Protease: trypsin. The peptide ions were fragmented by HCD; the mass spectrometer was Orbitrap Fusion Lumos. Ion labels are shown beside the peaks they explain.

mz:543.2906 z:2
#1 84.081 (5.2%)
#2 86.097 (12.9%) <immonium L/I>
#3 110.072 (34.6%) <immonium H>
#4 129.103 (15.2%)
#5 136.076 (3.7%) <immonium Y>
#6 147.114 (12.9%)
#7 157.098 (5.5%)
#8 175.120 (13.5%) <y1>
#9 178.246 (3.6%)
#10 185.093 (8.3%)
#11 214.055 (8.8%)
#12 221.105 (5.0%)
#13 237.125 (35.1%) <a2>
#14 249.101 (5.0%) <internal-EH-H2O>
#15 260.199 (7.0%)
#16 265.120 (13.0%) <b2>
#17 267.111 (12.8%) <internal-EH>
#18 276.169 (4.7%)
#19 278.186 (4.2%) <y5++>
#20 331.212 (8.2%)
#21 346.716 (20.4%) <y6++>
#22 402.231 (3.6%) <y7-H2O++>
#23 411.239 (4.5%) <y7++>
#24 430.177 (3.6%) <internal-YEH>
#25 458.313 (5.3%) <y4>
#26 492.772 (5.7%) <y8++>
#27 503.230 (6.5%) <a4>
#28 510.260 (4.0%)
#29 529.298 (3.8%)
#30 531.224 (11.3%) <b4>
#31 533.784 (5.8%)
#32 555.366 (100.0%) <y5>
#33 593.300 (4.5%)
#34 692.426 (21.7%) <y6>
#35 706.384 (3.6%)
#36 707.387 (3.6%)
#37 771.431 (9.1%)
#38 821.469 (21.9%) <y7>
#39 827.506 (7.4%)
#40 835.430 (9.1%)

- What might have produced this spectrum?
  * TYEHPVALR, probability 99%

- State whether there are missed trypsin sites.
  No site was missed.

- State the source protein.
  GMP synthase [glutamine-hydrolyzing] (guaA, A0A2D3LLC2), residues 453 to 461.

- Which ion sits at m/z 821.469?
  That peak, m/z 821.469, is y7: the last 7 residues (EHPVALR), charge 1+.